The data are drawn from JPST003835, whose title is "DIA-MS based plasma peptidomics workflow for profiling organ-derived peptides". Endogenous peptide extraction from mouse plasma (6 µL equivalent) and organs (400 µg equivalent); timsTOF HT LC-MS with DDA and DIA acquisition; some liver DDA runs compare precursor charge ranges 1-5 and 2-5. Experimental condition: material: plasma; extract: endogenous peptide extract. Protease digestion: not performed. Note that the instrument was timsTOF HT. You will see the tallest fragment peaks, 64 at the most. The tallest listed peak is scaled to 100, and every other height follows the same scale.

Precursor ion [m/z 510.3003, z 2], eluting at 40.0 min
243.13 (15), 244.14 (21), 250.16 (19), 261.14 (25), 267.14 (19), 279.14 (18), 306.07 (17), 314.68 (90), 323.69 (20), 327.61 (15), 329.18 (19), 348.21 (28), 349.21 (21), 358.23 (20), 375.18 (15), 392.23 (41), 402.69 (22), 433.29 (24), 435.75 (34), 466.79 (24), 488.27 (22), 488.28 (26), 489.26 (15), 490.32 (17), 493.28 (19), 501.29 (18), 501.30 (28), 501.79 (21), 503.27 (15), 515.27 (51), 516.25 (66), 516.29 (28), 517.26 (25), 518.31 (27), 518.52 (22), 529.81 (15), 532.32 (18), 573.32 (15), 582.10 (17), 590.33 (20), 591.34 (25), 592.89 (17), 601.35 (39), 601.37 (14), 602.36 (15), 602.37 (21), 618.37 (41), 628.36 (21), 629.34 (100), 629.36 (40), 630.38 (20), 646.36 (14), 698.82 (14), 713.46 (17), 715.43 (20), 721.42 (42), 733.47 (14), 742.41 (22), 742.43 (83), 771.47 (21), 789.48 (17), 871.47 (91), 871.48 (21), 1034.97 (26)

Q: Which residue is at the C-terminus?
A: L/I, leucine or isoleucine.

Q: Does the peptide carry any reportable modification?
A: No modifications to list.

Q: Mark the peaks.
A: 261.14 (y2), 721.42 (y6), 267.14 (b5++), 646.36 (b6), 323.69 (b6++), 243.13 (y2-H2O), 515.27 (b5-H2O), 516.25 (b5-NH3), 628.36 (b6-H2O), 629.34 (b6-NH3), 314.68 (b6-H2O++), 871.47 (b8-NH3), 435.75 (b8-H2O++), 618.37 (a6), 501.29 (precursor-H2O++), 501.79 (precursor-H2O++ isotope)

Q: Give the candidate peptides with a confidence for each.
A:
1) QGLPHLLEL (90%)

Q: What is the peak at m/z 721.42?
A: m/z 721.42: y6, the last 6 residues (PHLLEL), charge 1+.